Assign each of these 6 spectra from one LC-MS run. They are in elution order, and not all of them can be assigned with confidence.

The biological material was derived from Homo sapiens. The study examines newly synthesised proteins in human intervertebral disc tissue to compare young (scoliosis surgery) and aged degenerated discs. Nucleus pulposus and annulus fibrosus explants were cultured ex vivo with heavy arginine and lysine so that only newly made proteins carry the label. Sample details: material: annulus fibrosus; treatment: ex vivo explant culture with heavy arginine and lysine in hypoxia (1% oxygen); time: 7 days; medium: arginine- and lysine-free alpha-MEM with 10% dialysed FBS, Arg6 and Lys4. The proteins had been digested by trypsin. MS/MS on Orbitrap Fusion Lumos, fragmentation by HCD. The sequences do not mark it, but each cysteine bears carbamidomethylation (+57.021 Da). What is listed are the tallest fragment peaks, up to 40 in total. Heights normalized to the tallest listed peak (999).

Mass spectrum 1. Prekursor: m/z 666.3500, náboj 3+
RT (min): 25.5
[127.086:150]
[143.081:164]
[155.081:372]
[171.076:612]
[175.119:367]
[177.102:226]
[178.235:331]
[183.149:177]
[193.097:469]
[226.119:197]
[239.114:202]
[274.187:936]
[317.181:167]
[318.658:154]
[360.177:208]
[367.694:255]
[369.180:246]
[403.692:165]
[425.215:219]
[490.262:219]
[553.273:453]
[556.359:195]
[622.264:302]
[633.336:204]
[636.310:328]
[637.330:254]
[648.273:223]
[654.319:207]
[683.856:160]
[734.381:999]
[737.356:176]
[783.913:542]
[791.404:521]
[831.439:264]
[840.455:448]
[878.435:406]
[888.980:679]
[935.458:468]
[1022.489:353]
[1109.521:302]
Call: unidentified
Measured neutral mass: 1996.028 Da

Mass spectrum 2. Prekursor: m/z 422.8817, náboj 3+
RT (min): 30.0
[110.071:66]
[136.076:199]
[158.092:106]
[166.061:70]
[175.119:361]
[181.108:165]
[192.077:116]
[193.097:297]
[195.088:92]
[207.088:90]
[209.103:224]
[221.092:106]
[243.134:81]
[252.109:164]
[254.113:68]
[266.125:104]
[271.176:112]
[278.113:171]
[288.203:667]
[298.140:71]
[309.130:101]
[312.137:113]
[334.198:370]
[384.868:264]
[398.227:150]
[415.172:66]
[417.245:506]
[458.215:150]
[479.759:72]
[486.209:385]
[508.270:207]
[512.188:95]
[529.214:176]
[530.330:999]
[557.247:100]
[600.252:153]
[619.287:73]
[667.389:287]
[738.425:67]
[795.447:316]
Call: [Carbamyl]-AHGYGAHLELR (fairly high)
Cleavages seen: 10 of 10; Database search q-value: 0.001; Measured neutral mass: 1265.623 Da
Identified fragments: 110.071 imm(H); 136.076 imm(Y); 158.092 y1-NH3+; 175.119 y1+; 181.108 AH-CO internal; 193.097 GY-CO internal; 195.088 HG internal; 209.103 AH internal; 221.092 GY internal; 243.134 LE internal; 252.109 b2+; 266.125 GAH internal; 271.176 y2-NH3+; 278.113 GYG internal; 288.203 y2+; 309.130 b3+; 334.198 y5++; 384.868 y10+++; 398.227 y7++; 415.172 HGYG internal; 417.245 y3+; 479.759 y8++; 508.270 y9++; 529.214 b5+; 530.330 y4+; 600.252 b6+; 667.389 y5+; 738.425 y6+; 795.447 y7+

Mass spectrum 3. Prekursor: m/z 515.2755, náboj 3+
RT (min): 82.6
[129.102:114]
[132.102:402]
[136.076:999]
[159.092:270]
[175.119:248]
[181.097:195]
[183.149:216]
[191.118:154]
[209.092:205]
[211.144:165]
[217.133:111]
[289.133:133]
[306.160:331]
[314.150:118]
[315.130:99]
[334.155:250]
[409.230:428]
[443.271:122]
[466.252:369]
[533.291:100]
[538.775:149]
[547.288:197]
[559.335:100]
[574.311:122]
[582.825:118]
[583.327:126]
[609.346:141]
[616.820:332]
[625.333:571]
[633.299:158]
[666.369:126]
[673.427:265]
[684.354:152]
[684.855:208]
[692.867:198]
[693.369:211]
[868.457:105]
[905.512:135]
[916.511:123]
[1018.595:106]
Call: WFLQHRPQVGYI (medium)
Measured neutral mass: 1542.805 Da
Identified fragments: 132.102 y1+; 136.076 imm(Y); 159.092 imm(W); 306.160 a2+; 334.155 b2+; 538.775 b8-NH3++; 547.288 b8++; 616.820 b10-NH3++; 625.333 b10++; 868.457 b6+

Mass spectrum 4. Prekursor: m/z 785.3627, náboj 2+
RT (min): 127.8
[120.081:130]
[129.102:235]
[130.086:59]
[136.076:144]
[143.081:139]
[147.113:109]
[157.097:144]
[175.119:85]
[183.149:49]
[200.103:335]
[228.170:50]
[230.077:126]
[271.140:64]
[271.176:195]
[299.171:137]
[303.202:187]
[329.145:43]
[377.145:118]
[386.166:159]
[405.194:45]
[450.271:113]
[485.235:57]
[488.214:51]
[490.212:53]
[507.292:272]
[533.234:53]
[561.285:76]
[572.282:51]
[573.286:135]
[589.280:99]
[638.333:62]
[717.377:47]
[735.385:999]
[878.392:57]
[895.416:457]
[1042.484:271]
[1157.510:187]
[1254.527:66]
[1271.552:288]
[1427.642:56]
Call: [Carbamyl]-VGVNDFCPMGFGVK (fairly high)
Cleavages seen: 12 of 13; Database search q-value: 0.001; Measured neutral mass: 1568.711 Da
Identified fragments: 120.081 imm(F); 129.102 y1-H2O+; 130.086 y1-NH3+; 143.081 b1+; 147.113 y1+; 157.097 GV internal; 200.103 b2+; 228.170 y2-H2O+; 230.077 ND internal; 271.140 GVN internal; 271.176 a3+; 299.171 b3+; 303.202 y3+; 329.145 VND internal; 377.145 NDF internal; 386.166 GVND internal; 450.271 y4+; 490.212 PMGFG internal; 507.292 y5+; 589.280 PMGFGV internal; 638.333 y6+; 735.385 y7+; 878.392 y8-NH3+; 895.416 y8+; 1042.484 y9+; 1157.510 y10+; 1254.527 y11-NH3+; 1271.552 y11+; 1427.642 y13+

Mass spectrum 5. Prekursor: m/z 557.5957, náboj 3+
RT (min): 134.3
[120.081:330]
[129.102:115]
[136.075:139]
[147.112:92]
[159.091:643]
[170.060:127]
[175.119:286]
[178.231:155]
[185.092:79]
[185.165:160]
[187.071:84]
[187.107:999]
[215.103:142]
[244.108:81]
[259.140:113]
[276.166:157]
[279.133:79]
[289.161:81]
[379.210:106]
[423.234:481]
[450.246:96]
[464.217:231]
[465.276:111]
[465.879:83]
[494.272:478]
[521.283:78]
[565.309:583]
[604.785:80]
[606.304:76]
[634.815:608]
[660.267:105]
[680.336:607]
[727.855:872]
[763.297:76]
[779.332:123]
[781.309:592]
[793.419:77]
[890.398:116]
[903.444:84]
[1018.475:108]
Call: DVWGIEGPIDAAFTR with an aluminium ion in place of three protons (+23.958 Da); the site is not settled (fairly high)
Measured neutral mass: 1669.765 Da
Identified fragments: 120.081 imm(F); 159.091 imm(W); 175.119 y1+; 187.071 DA internal; 187.107 a2+; 215.103 b2+; 244.108 WG internal; 259.140 y2-NH3+; 276.166 y2+; 423.234 y3+; 494.272 y4+; 565.309 y5+; 680.336 y6+; 763.297 b7-H2O+; 781.309 b7+; 793.419 y7+

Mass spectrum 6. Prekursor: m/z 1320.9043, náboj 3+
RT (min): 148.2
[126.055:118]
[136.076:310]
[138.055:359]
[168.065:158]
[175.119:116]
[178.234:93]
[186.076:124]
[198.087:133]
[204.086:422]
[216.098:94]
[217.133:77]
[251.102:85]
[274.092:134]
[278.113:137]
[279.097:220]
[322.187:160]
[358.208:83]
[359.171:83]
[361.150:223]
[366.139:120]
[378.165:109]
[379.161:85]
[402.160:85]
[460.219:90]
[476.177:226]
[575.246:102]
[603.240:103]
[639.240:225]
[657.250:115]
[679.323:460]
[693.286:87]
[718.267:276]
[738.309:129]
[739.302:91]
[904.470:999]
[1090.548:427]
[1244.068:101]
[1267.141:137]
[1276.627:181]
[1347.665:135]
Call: YDYNTVPFNEDDPM[Oxidation]SWTEDYLAWWPKPMEFR as its M+2 isotope (low); or YDYNTVP[Oxidation]FNEDDPMSWTEDYLAWWPKPMEFR as its M+2 isotope (very low); or YDYNTVPFNEDDP[Oxidation]MSWTEDYLAWWPKPMEFR as its M+2 isotope (very low); or YDYNTVPFNEDDPMSW[Oxidation]TEDYLAWWPKPMEFR as its M+2 isotope (very low)
Measured neutral mass: 3959.691 Da (M+2 peak)
Identified fragments, taking the likeliest candidate: 136.076 imm(Y); 175.119 y1+; 198.087 NT-H2O internal; 216.098 NT internal; 251.102 a2+; 278.113 YN internal; 279.097 b2+; 322.187 y2+; 359.171 PFN internal; 361.150 YNT-H2O internal; 379.161 YNT internal; 603.240 PFNED internal; 639.240 b5-H2O+; 657.250 b5+; 679.323 y5+; 718.267 PFNEDD internal; 738.309 b6-H2O+; 904.470 y7+; 1090.548 y8+; 1276.627 y9+; 1347.665 y10+